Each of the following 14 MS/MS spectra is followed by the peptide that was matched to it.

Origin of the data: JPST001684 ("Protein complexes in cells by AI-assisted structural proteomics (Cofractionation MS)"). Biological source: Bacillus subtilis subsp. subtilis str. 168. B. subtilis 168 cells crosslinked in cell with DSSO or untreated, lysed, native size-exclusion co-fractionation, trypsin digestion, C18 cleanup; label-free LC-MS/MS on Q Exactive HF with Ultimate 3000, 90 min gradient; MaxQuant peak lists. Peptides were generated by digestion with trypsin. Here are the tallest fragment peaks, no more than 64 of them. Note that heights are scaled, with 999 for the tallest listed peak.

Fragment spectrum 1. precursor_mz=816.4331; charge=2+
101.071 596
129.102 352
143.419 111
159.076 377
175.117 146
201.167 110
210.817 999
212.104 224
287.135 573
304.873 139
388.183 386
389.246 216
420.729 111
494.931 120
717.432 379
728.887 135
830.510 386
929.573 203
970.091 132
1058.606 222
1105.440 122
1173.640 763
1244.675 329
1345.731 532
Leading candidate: TGQTADEVLNTLNKK (prob. 99%)
Formula: C68H118N20O26
Explained intensity: 71%
From protein: Acetate kinase (ackA, P37877)
Neutral mass: 1630.852 Da
Explained peaks:
101.071,imm. Q
129.102,y1-H2O
159.076,b2
287.135,b3
388.183,b4
389.246,y3
717.432,y6
728.887,y13-NH3^2
830.510,y7
929.573,y8
1058.606,y9
1173.640,y10
1244.675,y11
1345.731,y12

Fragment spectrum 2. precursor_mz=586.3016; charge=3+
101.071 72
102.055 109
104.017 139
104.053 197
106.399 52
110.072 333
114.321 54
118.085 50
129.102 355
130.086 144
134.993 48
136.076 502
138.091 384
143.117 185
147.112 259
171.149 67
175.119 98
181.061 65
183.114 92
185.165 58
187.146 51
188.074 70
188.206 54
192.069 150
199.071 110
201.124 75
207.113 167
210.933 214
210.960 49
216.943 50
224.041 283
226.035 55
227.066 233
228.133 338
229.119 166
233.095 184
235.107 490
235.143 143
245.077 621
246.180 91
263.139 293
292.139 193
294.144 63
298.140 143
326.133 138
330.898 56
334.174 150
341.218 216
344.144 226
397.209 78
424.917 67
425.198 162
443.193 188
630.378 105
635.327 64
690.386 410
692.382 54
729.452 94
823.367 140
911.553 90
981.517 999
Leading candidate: EDVVYAVPGHPFVAEK (prob. 90%)
Formula: C82H121N19O24
Explained intensity: 45%
From protein: Uncharacterized protein YabN (yabN, P37556)
Neutral mass: 1755.883 Da
Explained peaks:
102.055,a1
110.072,imm. H
129.102,y1-H2O
130.086,y1-NH3
136.076,imm. Y
147.112,y1
227.066,b2-H2O
245.077,b2
292.139,internal-PGH
326.133,b3-H2O
334.174,internal-VYA
344.144,b3
425.198,b4-H2O
635.327,internal-PGHPFV
690.386,y6
981.517,y9

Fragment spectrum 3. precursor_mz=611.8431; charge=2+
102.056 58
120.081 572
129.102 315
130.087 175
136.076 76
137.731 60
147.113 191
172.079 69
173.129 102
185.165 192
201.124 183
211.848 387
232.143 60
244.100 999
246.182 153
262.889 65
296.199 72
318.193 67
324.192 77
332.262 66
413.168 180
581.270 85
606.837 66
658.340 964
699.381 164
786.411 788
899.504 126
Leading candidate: [Gln->pyro-Glu]-QIVISSDRPPK (prob. 90%)
Formula: C54H91N15O17
Explained intensity: 30%
From protein: Chromosomal replication initiator protein DnaA (dnaA, P05648)
Neutral mass: 1221.672 Da
Explained peaks:
129.102,y1-H2O
130.087,y1-NH3
147.113,y1
296.199,a3
324.192,b3
699.381,y6
786.411,y7
899.504,y8

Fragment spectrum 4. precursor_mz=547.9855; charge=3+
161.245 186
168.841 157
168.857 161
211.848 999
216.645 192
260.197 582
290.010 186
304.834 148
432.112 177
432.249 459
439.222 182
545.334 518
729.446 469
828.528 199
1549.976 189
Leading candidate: QIVESSAVVAILGDLK (prob. 90%)
Formula: C73H128N18O24
Explained intensity: 46%
From protein: Putative NAD(P)H nitroreductase YodC (yodC, P81102)
Neutral mass: 1640.935 Da
Explained peaks:
260.197,y2
432.249,y4
545.334,y5
729.446,y7
828.528,y8

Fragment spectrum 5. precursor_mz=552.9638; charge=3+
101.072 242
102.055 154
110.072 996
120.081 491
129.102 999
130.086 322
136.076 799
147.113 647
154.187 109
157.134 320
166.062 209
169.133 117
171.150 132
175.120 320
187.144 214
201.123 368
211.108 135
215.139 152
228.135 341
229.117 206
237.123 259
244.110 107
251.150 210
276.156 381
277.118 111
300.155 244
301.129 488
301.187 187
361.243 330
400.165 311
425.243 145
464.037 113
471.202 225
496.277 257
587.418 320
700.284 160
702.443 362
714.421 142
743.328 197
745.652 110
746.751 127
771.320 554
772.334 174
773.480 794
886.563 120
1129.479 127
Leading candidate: YHPC[+71.0371]QALADLLTIK (prob. 90%)
From protein: Ornithine carbamoyltransferase (argF, P18186)
Neutral mass: 1655.870 Da
Explained peaks:
101.072,imm. Q
110.072,imm. H
129.102,y1-H2O
130.086,y1-NH3
136.076,imm. Y
147.113,y1
187.144,internal-LT-CO
201.123,internal-DL-CO
215.139,internal-LT
229.117,internal-DL
300.155,internal-LAD
301.129,b2
361.243,y3
400.165,internal-PC[+71.0371]Q
471.202,internal-PC[+71.0371]QA
587.418,y5
700.284,b5
702.443,y6
743.328,a6
771.320,b6
773.480,y7
886.563,y8

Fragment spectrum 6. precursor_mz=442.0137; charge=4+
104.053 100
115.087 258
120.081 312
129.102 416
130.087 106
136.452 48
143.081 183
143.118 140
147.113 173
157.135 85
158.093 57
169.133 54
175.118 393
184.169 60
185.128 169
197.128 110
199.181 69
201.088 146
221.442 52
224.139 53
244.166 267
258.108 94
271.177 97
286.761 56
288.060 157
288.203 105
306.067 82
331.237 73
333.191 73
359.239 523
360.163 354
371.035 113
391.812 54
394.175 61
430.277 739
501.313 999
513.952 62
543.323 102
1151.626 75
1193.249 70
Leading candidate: KIKEPNALAEGIAAALR (prob. 90%)
Formula: C78H137N23O23
Explained intensity: 54%
From protein: Mannitol-1-phosphate 5-dehydrogenase (mtlD, P42957)
Neutral mass: 1764.026 Da
Explained peaks:
115.087,internal-AA-CO
143.081,internal-AA
157.135,internal-AL-CO
158.093,y1-NH3
175.118,y1
185.128,internal-AL
201.088,internal-AE
258.108,internal-AEG
271.177,y2-NH3
288.203,y2
359.239,y3
430.277,y4
501.313,y5

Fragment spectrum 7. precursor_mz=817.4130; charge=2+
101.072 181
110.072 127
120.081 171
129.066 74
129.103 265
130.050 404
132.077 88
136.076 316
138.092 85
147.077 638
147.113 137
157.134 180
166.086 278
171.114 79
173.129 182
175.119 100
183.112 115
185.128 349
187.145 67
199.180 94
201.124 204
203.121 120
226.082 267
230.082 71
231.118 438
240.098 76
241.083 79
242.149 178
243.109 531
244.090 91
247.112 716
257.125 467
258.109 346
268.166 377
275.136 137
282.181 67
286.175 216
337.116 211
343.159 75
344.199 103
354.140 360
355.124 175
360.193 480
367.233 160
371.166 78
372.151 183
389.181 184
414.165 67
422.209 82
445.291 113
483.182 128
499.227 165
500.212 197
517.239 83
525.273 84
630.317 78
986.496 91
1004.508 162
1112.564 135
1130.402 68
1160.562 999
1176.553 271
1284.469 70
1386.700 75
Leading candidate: IATVGDAVNYIQNQQ (prob. 99%)
Formula: C70H112N20O25
Explained intensity: 39%
From protein: Acyl carrier protein (acpA, P80643)
Neutral mass: 1632.811 Da
Explained peaks:
101.072,imm. Q
129.066,y1-H2O
130.050,y1-NH3
136.076,imm. Y
147.077,y1
157.134,a2
185.128,b2
257.125,y2-H2O
258.109,y2-NH3
268.166,b3-H2O
275.136,y2
286.175,b3
343.159,internal-VGDA
367.233,b4-H2O
371.166,y3-H2O
372.151,y3-NH3
389.181,y3
499.227,y4-H2O
500.212,y4-NH3
517.239,y4
630.317,y5
986.496,b10-H2O
1004.508,b10

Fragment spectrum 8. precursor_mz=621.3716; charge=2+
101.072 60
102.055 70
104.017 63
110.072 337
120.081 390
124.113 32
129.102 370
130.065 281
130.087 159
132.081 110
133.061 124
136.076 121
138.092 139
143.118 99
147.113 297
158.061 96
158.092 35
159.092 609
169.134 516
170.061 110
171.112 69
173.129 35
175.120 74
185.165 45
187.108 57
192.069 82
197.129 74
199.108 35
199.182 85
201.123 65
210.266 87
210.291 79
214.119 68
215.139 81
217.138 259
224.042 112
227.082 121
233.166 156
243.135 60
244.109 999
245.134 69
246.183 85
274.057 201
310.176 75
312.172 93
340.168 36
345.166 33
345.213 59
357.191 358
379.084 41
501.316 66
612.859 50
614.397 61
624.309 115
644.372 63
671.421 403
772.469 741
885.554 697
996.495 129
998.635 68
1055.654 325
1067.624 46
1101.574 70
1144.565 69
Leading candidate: WGILTGIRPTK (prob. 99%)
Formula: C58H96N16O14
Explained intensity: 53%
From protein: Oxygen-independent coproporphyrinogen-III oxidase-like protein HemZ (hemZ, Q796V8)
Neutral mass: 1240.729 Da
Explained peaks:
129.102,y1-H2O
130.087,y1-NH3
143.118,internal-GI-CO
147.113,y1
159.092,imm. W
171.112,internal-GI
197.129,internal-LT-H2O
199.108,internal-PT
215.139,internal-LT
244.109,b2
345.213,y3
357.191,b3
501.316,y4
612.859,precursor-NH3^2
614.397,y5
671.421,y6
772.469,y7
885.554,y8
998.635,y9
1055.654,y10

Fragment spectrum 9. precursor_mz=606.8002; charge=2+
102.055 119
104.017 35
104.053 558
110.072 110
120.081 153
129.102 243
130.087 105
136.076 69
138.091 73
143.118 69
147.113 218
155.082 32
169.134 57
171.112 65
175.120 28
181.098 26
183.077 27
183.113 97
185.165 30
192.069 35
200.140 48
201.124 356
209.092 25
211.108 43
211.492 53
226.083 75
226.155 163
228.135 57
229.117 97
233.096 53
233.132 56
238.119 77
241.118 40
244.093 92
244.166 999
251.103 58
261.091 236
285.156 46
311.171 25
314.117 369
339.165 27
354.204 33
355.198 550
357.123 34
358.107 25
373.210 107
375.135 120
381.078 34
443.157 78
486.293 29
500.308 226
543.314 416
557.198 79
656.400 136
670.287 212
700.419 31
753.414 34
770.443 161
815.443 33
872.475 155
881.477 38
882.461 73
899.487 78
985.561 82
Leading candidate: [Gln->pyro-Glu]-QAMENLGIEPK (prob. 99%)
Formula: C52H85N13O18S
Explained intensity: 72%
From protein: Peptidase T (pepT, P55179)
Neutral mass: 1211.586 Da
Explained peaks:
102.055,imm. E
104.053,imm. M
129.102,y1-H2O
130.087,y1-NH3
143.118,internal-LG-CO
147.113,y1
155.082,a2
171.112,internal-LG
183.077,b2
200.140,internal-NL-CO
226.083,internal-EN-H2O
226.155,y2-H2O
228.135,internal-NL
233.096,internal-ME-CO
244.093,internal-EN
244.166,y2
261.091,internal-ME
285.156,internal-NLG
314.117,b3
355.198,y3-H2O
357.123,internal-MEN-H2O
373.210,y3
375.135,internal-MEN
443.157,b4
486.293,y4
543.314,y5
557.198,b5
656.400,y6
670.287,b6
753.414,y7-NH3
770.443,y7
881.477,y8-H2O
882.461,y8-NH3
899.487,y8

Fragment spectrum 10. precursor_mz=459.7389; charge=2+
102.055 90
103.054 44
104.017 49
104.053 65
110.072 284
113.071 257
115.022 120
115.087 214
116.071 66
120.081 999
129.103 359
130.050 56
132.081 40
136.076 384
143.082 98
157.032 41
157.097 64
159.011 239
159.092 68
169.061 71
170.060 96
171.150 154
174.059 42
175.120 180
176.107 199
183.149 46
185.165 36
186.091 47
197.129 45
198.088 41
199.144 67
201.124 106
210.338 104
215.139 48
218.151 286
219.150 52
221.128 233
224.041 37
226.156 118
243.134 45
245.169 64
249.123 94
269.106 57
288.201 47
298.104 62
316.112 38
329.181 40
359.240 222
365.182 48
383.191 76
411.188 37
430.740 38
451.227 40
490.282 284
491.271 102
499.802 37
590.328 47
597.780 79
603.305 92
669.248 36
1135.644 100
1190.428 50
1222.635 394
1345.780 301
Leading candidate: EGEIMAIR (prob. 90%)
Formula: C38H67N11O13S
Explained intensity: 14%
From protein: Aminodeoxychorismate/anthranilate synthase component 2 (pabA, P28819)
Neutral mass: 917.463 Da
Explained peaks:
102.055,a1
104.053,imm. M
169.061,b2-H2O
175.120,y1
288.201,y2
298.104,b3-H2O
316.112,b3
359.240,y3
411.188,b4-H2O
451.227,precursor-NH3^2
490.282,y4

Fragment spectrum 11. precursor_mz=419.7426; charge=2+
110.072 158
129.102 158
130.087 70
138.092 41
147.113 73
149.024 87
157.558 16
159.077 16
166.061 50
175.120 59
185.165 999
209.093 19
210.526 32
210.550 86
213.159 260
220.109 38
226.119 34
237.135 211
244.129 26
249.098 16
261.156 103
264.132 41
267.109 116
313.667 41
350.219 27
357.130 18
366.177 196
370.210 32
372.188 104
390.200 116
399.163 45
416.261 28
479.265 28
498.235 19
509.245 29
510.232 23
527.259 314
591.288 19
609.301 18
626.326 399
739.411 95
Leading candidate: VIVHENK (prob. 99%)
Formula: C37H63N11O11
Explained intensity: 86%
From protein: Formyltetrahydrofolate deformylase (purU, O34990)
Neutral mass: 837.471 Da
Explained peaks:
110.072,imm. H
129.102,y1-H2O
130.087,y1-NH3
147.113,y1
185.165,a2
213.159,b2
237.135,internal-VH
244.129,y2-NH3
249.098,internal-HE-H2O
261.156,y2
264.132,y4^2
267.109,internal-HE
313.667,y5^2
350.219,internal-IVH
366.177,internal-VHE
370.210,y6^2
372.188,y3-H2O
390.200,y3
479.265,internal-IVHE
509.245,y4-H2O
510.232,y4-NH3
527.259,y4
609.301,y5-NH3
626.326,y5
739.411,y6

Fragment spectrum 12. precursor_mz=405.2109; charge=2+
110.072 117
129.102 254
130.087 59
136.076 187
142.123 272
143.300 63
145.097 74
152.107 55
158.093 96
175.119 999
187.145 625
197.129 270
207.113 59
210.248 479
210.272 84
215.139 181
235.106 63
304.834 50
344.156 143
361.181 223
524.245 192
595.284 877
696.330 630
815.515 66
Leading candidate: ITAYADR (prob. 99%)
Formula: C35H56N10O12
Explained intensity: 74%
From protein: Leucine--tRNA ligase (leuS, P36430)
Neutral mass: 808.407 Da
Explained peaks:
136.076,imm. Y
158.093,y1-NH3
175.119,y1
187.145,a2
197.129,b2-H2O
207.113,internal-AY-CO
215.139,b2
235.106,internal-AY
344.156,y3-NH3
361.181,y3
524.245,y4
595.284,y5
696.330,y6

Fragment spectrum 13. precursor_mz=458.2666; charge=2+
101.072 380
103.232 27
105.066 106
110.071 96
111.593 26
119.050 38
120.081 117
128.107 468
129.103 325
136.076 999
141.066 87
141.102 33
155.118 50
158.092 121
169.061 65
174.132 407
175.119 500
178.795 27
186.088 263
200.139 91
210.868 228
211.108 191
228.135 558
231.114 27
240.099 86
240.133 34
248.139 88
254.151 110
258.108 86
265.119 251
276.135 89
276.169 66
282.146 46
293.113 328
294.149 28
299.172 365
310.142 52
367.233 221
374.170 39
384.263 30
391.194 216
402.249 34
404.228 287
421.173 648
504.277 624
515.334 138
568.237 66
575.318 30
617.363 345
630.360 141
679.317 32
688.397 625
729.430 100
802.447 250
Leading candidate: LNALITDR (prob. 99%)
Formula: C39H70N12O13
Explained intensity: 37%
From protein: Putative formate dehydrogenase YrhE (yrhE, Q795Y4)
Neutral mass: 914.519 Da
Explained peaks:
158.092,y1-NH3
175.119,y1
200.139,a2
211.108,b2-NH3
228.135,b2
282.146,b3-NH3
299.172,b3
374.170,y3-NH3
391.194,y3
504.277,y4
617.363,y5
688.397,y6
802.447,y7

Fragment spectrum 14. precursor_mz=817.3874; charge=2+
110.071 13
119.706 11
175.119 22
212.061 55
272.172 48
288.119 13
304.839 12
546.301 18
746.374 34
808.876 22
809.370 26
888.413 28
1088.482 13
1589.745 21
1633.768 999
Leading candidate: TGEISREDAEHHPR (prob. 90%)
Formula: C66H104N24O25
Explained intensity: 89%
From protein: Protein phosphatase PrpC (prpC, O34779)
Neutral mass: 1632.760 Da
Explained peaks:
110.071,imm. H
175.119,y1
272.172,y2
288.119,b3
746.374,y6
808.876,precursor-NH3^2
888.413,b8
1088.482,b10
1633.768,precursor